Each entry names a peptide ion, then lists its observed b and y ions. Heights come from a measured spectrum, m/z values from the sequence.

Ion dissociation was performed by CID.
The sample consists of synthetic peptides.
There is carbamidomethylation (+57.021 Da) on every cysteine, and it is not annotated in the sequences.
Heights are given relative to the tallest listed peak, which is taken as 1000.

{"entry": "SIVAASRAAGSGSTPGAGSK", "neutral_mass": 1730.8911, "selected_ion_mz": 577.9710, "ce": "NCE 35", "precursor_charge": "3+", "ms2": [[766.3948,1000,"y18^2"],[716.8606,485,"y17^2"],[516.2776,455,"y6"],[414.2403,303,"b9^2"],[558.2938,273,"b13^2"],[761.3788,273,"y9"],[681.3420,242,"y16^2"],[486.2671,212,"b11^2"],[608.8177,212,"b14^2"],[704.3574,182,"y8"],[827.4734,182,"b9"],[201.1234,151,"b2"],[300.1918,151,"b3"],[453.2198,151,"y11^2"],[645.8235,151,"y15^2"],[905.4323,151,"y11"],[442.2660,121,"b5"],[514.7778,121,"b12^2"],[617.3253,121,"y7"],[756.4363,121,"b8"],[371.2289,91,"b4"],[378.7218,91,"b8^2"],[721.3734,91,"b17^2"],[343.2032,61,"b7^2"],[424.7090,61,"y10^2"],[524.2569,61,"y13^2"],[529.2980,61,"b6"],[602.3074,61,"y14^2"],[685.3992,61,"b7"],[884.4948,61,"b10"],[488.7383,30,"y12^2"],[749.8840,30,"b18^2"],[848.4108,30,"y10"]]}

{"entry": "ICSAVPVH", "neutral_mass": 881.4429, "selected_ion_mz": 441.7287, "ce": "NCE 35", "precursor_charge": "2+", "ms2": [[609.3355,1000,"y6"],[274.1220,450,"b2"],[432.1911,430,"b4"],[352.1979,330,"y3"],[385.1867,170,"y7^2"],[522.3035,110,"y5"],[531.2595,110,"b5"],[451.2664,80,"y4"],[361.1540,70,"b3"],[156.0768,50,"y1"],[769.3661,50,"y7"],[727.3807,40,"b7"]]}

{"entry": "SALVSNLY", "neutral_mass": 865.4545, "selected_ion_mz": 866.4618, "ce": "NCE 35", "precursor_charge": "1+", "ms2": [[685.3879,1000,"b7"],[572.3038,140,"b6"],[496.2402,80,"y4"],[708.3926,80,"y6"],[595.3086,70,"y5"],[371.2289,50,"b4"],[295.1652,30,"y2"],[458.2609,30,"b5"],[272.1605,10,"b3"]]}

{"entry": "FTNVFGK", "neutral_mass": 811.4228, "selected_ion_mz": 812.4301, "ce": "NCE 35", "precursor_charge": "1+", "ms2": [[351.2027,1000,"y3"],[564.3140,720,"y5"],[462.2347,620,"b4"],[609.3031,510,"b5"],[363.1663,340,"b3"],[450.2711,250,"y4"],[666.3246,230,"b6"],[665.3617,100,"y6"],[249.1234,40,"b2"]]}